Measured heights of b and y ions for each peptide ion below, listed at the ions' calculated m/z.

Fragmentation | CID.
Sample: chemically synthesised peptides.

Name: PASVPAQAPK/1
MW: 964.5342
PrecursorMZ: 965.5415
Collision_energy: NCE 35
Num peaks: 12
315.203 1 y3
355.198 1 b4
443.261 3 y4
514.298 2 y5
523.287 1 b6
611.351 100 y6
651.346 6 b7
710.420 5 y7
722.383 23 b8
797.452 13 y8
819.436 3 b9
868.489 2 y9

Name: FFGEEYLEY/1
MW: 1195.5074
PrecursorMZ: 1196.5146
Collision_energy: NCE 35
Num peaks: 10
424.208 1 y3
481.208 3 b4
587.271 3 y4
610.251 7 b5
716.314 2 y5
773.314 20 b6
886.398 56 b7
902.378 11 y7
1015.441 100 b8
1049.446 1 y8

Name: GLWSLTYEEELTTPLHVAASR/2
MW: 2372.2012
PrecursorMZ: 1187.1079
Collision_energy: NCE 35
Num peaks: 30
404.225 7 y4
503.294 6 y5
640.353 14 y6
658.356 2 b6
753.437 2 y7
821.419 2 b7
850.489 100 y8
858.434 3 y15++
908.957 5 y16++
935.965 1 b16++
950.462 3 b8
951.537 51 y9
965.499 4 y17++
1009.015 8 y18++
1052.585 55 y10
1079.504 4 b9
1102.055 10 y19++
1165.669 32 y11
1208.547 6 b10
1294.711 23 y12
1321.631 8 b11
1422.679 5 b12
1423.754 28 y13
1523.726 3 b13
1552.797 25 y14
1715.860 20 y15
1816.908 15 y16
1870.922 6 b16
1929.992 1 y17
1969.991 12 b17

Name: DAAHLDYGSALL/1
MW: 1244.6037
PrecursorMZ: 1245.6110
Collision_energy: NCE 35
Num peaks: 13
395.167 2 b4
508.251 9 b5
623.340 15 y6
738.367 3 y7
786.342 22 b7
843.363 12 b8
851.451 1 y8
930.395 16 b9
988.510 12 y9
1001.432 42 b10
1059.547 4 y10
1114.516 100 b11
1130.584 5 y11

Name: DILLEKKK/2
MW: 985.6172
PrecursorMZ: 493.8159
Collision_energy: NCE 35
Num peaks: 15
147.113 18 y1
229.118 64 b2
275.208 18 y2
342.202 36 b3
379.760 82 y6++
403.303 36 y3
420.763 18 b7++
436.302 73 y7++
455.286 36 b4
532.345 55 y4
584.329 27 b5
645.429 100 y5
712.424 9 b6
758.513 100 y6
840.519 82 b7

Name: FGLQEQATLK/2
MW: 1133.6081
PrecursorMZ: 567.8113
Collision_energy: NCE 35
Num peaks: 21
205.097 11 b2
260.197 11 y2
280.674 4 y5++
318.181 21 b3
345.195 8 y6++
361.245 28 y3
409.224 13 y7++
432.282 25 y4
446.240 30 b4
465.766 53 y8++
494.277 23 y9++
560.340 36 y5
575.282 8 b5
689.383 100 y6
703.341 19 b6
774.378 21 b7
817.441 72 y7
875.426 19 b8
930.525 11 y8
987.547 21 y9
988.510 23 b9

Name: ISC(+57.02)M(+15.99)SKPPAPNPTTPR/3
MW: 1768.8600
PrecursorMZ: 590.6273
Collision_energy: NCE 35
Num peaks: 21
286.164 4 y5++
343.185 4 y6++
361.154 1 b3
391.711 30 y7++
474.267 2 y4
475.756 2 y9++
494.733 4 b9++
508.189 2 b4
524.283 100 y10++
543.260 2 b10++
571.320 24 y5
631.846 16 y12++
685.363 3 y6
705.364 26 y13++
723.316 4 b6
782.416 9 y7
785.379 14 y14++
820.369 3 b7
828.895 11 y15++
988.459 13 b9
1047.558 1 y10

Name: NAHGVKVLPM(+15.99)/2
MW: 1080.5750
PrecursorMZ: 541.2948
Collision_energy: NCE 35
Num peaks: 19
166.053 7 y1
263.106 43 y2
323.146 4 b3
376.190 11 y3
380.168 2 b4
410.245 1 b8++
448.755 100 y8++
458.772 7 b9++
475.258 2 y4
479.236 7 b5
484.273 6 y9++
603.353 5 y5
607.331 1 b6
702.422 3 y6
706.399 3 b7
759.443 19 y7
819.484 40 b8
896.502 2 y8
916.536 2 b9

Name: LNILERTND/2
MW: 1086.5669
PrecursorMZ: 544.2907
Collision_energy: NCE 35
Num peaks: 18
228.134 68 b2
248.088 5 y2
341.218 54 b3
349.135 6 y3
420.751 3 b7++
430.727 8 y7++
454.302 19 b4
477.772 30 b8++
487.749 5 y8++
505.237 28 y4
583.345 8 b5
634.279 74 y5
739.446 12 b6
747.363 100 y6
840.494 11 b7
860.447 58 y7
954.537 1 b8
974.490 4 y8